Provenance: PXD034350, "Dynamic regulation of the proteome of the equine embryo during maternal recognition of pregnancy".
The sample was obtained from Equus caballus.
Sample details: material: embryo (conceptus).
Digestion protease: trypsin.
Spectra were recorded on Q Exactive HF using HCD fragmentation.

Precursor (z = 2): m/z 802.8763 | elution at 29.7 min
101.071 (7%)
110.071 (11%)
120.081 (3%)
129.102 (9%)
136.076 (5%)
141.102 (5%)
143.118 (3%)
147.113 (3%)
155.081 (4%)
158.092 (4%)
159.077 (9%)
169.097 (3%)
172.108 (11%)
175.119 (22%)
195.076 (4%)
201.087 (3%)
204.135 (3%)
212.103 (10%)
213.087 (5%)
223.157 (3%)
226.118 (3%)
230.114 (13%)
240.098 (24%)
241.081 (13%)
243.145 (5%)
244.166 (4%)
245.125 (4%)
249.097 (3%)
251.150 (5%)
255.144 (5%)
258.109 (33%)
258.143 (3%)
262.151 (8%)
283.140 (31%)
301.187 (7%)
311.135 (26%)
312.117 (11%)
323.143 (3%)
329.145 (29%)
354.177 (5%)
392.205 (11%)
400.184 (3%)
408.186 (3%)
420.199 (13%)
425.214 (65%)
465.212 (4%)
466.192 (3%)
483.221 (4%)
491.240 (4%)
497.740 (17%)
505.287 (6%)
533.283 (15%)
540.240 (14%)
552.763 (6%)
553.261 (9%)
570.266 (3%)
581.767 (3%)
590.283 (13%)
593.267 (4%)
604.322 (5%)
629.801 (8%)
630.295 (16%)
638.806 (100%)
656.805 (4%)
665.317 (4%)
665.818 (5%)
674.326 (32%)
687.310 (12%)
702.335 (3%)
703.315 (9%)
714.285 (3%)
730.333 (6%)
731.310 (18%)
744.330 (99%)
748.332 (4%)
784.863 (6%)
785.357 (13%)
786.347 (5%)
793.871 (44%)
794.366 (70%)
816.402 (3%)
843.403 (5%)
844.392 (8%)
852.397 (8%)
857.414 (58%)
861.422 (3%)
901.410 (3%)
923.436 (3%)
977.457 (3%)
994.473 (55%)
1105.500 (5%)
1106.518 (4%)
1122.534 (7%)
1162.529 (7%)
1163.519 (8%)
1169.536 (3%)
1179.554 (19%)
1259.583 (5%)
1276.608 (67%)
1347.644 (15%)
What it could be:
* QEAPGQHLGFDYSR, probability 99%
Error: +0.1 ppm | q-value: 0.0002 | Measured neutral mass: 1603.738 Da | Order not fixed by the main ion series: Q1-E2
Fragment ions:
| m/z | ion |
|---|---|
| 101.071 | a1 |
| 110.071 | imm. H |
| 120.081 | imm. F |
| 136.076 | imm. Y |
| 141.102 | internal-AP-CO |
| 155.081 | internal-PG |
| 158.092 | y1-NH3 |
| 169.097 | internal-AP |
| 175.119 | y1 |
| 201.087 | internal-EA |
| 223.157 | internal-HL-CO |
| 226.118 | internal-APG |
| 230.114 | a2 |
| 240.098 | b2-H2O |
| 241.081 | b2-NH3 |
| 245.125 | y2-NH3 |
| 251.150 | internal-HL |
| 258.109 | b2 |
| 262.151 | y2 |
| 283.140 | internal-PGQ |
| 311.135 | b3-H2O |
| 312.117 | b3-NH3 |
| 323.143 | internal-GQH |
| 329.145 | b3 |
| 354.177 | internal-APGQ |
| 408.186 | b4-H2O |
| 420.199 | internal-PGQH |
| 425.214 | y3 |
| 465.212 | b5-H2O |
| 466.192 | b5-NH3 |
| 483.221 | b5 |
| 497.740 | y8++ |
| 533.283 | internal-PGQHL |
| 540.240 | y4 |
| 552.763 | y9-H2O++ |
| 553.261 | y9-NH3++ |
| 581.767 | b11-H2O++ |
| 590.283 | y10++ |
| 593.267 | b6-H2O |
| 629.801 | y11-H2O++ |
| 630.295 | y11-NH3++ |
| 638.806 | y11++ |
| 665.317 | y12-H2O++ |
| 665.818 | y12-NH3++ |
| 674.326 | y12++ |
| 687.310 | y5 |
| 730.333 | b7-H2O |
| 731.310 | b7-NH3 |
| 744.330 | y6 |
| 748.332 | b7 |
| 793.871 | precursor-H2O++ |
| 794.366 | precursor-NH3++ |
| 843.403 | b8-H2O |
| 844.392 | b8-NH3 |
| 857.414 | y7 |
| 861.422 | b8 |
| 901.410 | b9-NH3 |
| 994.473 | y8 |
| 1105.500 | y9-NH3 |
| 1122.534 | y9 |
| 1162.529 | b11-H2O |
| 1163.519 | b11-NH3 |
| 1179.554 | y10 |
| 1259.583 | y11-NH3 |
| 1276.608 | y11 |
| 1347.644 | y12 |